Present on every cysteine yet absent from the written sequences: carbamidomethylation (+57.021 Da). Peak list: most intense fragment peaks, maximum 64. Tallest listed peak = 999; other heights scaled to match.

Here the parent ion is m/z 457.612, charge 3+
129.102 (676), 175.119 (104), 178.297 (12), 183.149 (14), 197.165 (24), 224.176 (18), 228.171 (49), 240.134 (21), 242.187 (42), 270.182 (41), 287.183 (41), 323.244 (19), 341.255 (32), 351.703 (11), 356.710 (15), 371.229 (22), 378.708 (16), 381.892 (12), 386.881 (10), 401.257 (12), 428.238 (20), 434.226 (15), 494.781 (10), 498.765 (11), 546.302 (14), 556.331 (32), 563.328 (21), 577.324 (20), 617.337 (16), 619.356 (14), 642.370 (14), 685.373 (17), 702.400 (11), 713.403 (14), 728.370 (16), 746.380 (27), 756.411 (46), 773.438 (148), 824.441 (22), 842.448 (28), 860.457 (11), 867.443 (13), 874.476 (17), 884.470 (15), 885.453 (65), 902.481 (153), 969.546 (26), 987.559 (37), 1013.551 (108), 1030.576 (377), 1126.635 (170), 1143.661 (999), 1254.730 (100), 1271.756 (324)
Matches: {"VKLKEAEKNRR": "almost certain"}
Modifications: none
Formula: C58H107N21O17
From protein: Spliceosome RNA helicase DDX39B homolog (hel-1, Q18212)
Location: 263-273
Organism: Caenorhabditis elegans
Observed mass: 1369.814 Da
Cleavage: one end was not made by the enzyme
Peak annotations: y(1) = 175.119, b(2) = 228.171, internal KL = 242.187, y(4)++ = 287.183, b(3)-H2O = 323.244, b(3) = 341.255, y(5)++ = 351.703, internal LKE = 371.229, y(6)-NH3++ = 378.708, y(9)+++ = 381.892, y(3)-NH3 = 428.238, y(4)-NH3 = 556.331, y(9)-H2O++ = 563.328, y(5)-NH3 = 685.373, y(5) = 702.400, y(6)-NH3 = 756.411, y(6) = 773.438, y(7)-H2O = 884.470, y(7)-NH3 = 885.453, y(7) = 902.481, y(8)-NH3 = 1013.551, y(8) = 1030.576, y(9)-NH3 = 1126.635, y(9) = 1143.661, y(10)-NH3 = 1254.730, y(10) = 1271.756

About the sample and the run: The biological material was derived from Caenorhabditis elegans. Experimental condition: strain: syp-4::ha(ie29); gfp::cosa-1(meIs8); genotype: HA-tagged SYP-4, GFP-tagged COSA-1; material: meiotic nuclei from germline; time: young adult (48 hours after L1); medium: peptone-enriched nematode growth medium with E. coli OP50; treatment: bait: anti-HA antibody (SYP-4::HA); extract: anti-HA immunoprecipitation, in-gel digestion. The enzyme used for digestion was chymotrypsin.